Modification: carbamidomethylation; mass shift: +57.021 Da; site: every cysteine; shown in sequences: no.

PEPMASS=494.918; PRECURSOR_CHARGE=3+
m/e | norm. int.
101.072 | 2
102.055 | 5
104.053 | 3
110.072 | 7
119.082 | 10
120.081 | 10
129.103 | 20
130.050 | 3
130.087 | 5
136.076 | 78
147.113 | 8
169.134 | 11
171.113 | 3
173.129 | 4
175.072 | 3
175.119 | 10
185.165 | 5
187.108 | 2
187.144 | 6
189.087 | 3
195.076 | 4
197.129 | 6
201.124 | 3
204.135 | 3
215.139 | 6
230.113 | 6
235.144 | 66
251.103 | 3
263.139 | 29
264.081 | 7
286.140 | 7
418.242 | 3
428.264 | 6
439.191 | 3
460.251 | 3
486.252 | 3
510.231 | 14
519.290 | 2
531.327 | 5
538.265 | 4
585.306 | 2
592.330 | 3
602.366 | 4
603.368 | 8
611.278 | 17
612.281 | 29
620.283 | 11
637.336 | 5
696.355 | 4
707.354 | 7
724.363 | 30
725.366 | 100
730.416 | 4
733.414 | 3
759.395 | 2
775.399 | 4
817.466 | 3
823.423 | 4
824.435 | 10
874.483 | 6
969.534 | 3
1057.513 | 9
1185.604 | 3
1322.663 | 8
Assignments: {"147.113": "y1 +K", "204.135": "y2 +G", "585.306": "y5 +FYA", "823.423": "y7 +TH", "1057.513": "y9 +YA", "230.113": "b2 +TQ", "129.103": "y1-H2O", "130.087": "y1-NH3", "187.108": "y2-NH3", "101.072": "imm Q", "110.072": "imm H", "120.081": "imm F", "136.076": "imm Y"}
Proposed peptide: TQPVYATHFYAGK (confidence 99%)
Modified residues: none
Calculated mass: 1481.7303 Da
Share of listed intensity explained: 23%
Bond coverage: 6 of 12
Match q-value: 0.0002
Observed mass: 1481.732 Da

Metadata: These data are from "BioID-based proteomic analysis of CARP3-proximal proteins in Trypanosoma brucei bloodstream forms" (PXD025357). The sample derives from Trypanosoma brucei. Experimental condition: material: cells; time: bloodstream form. Cleaved with trypsin. Spectra from Q Exactive. Processing: isotope clusters collapsed and converted to charge 1; other peaks left as measured.